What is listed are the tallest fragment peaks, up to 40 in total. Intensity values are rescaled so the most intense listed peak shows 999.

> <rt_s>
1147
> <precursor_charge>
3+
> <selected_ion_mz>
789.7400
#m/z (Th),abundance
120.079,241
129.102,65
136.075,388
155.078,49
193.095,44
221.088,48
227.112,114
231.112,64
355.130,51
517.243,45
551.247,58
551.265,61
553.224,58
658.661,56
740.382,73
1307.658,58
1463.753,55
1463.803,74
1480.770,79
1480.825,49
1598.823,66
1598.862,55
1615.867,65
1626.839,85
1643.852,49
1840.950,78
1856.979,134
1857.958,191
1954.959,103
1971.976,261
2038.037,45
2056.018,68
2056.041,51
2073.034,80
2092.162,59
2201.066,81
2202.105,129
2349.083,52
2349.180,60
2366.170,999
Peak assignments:
ion	m/z
b7+	740.382
b14+	1480.825
b15+ +Y	1643.852
b17+ +VD	1857.958
b20+ +DTQ	2202.105
b2-NH3+	227.112
b14-NH3+	1463.803
b15-NH3+	1626.839
b17-NH3+	1840.950
b18-H2O+	1954.959
b19-H2O+	2056.041
imm(F)	120.079
imm(Y)	136.075
Possible sequences: {"SRPGRGEPRFIAVGYVDDTQF": 0.90}
Mods: none | Monoisotopic mass: 2366.1767 Da | Cleavages seen: 5 of 20 | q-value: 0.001 | Source protein: HLA class I histocompatibility antigen, A alpha chain (HLA-A, P04439) | Position in protein: 37-57 | Species: Homo sapiens | Neutral mass: 2366.198 Da | Order not shown by the fragments: S1-E7, P8-G14, V16-D17, D18-Q20

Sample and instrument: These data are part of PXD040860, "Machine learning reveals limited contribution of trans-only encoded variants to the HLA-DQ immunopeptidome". The material is from Homo sapiens. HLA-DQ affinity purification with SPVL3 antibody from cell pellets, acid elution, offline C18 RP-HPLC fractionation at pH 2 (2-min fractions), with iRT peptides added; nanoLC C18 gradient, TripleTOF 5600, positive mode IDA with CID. Conditions of this sample: run type: fraction series; strain: IHW09061; material: HLA-homozygous B lymphoblastoid cells; medium: RPMI with 15% fetal bovine serum and sodium pyruvate; extract: HLA-DQ-bound peptides (SPVL3 antibody affinity eluate); fraction: RP-HPLC fraction 23. Which protease was used? None; the peptides were measured undigested. MS used: TripleTOF 5600.